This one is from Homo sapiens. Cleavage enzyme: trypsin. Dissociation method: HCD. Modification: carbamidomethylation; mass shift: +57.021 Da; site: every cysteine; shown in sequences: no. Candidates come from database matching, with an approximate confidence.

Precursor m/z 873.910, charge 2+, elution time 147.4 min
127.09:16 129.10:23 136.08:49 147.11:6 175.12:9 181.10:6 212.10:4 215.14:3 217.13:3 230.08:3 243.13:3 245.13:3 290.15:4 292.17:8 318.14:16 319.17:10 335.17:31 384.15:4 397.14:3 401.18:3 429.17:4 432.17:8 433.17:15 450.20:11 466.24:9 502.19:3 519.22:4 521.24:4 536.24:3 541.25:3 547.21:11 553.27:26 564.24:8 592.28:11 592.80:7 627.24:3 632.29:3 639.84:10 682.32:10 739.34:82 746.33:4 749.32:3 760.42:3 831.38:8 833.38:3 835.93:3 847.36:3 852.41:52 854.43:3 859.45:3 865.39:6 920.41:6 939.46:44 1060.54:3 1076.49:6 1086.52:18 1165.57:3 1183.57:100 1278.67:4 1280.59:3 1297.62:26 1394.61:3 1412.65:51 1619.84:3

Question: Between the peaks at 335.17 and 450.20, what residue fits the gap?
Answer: A difference of 115.03 is observed; it matches aspartate (D), residue mass 115.03.

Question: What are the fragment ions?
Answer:
m/z 136.08: imm(Y)
m/z 175.12: y1+
m/z 212.10: NP internal
m/z 217.13: PF-CO internal
m/z 230.08: DN internal
m/z 245.13: PF internal
m/z 318.14: b2-NH3+
m/z 319.17: y3+
m/z 335.17: b2+
m/z 433.17: b3-NH3+
m/z 450.20: b3+
m/z 466.24: y4+
m/z 536.24: y5-NH3+
m/z 547.21: b4-NH3+
m/z 553.27: y5+
m/z 564.24: b4+
m/z 592.28: y11++
m/z 632.29: b11-H2O++
m/z 682.32: y6+
m/z 739.34: y7+
m/z 852.41: y8+
m/z 865.39: parent-NH3++
m/z 939.46: y9+
m/z 1086.52: y10+
m/z 1165.57: y11-H2O+
m/z 1183.57: y11+
m/z 1280.59: y12-NH3+
m/z 1297.62: y12+
m/z 1412.65: y13+

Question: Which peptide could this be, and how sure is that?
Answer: [+43.0058]-YKDNPFSLGESFGSR
Estimated probability: 0.98

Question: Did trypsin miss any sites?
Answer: Missed after K2; count 1.

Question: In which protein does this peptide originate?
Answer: ADP-ribosylation factor GTPase-activating protein 2 (ARFGAP2, Q8N6H7), residues 358 to 372.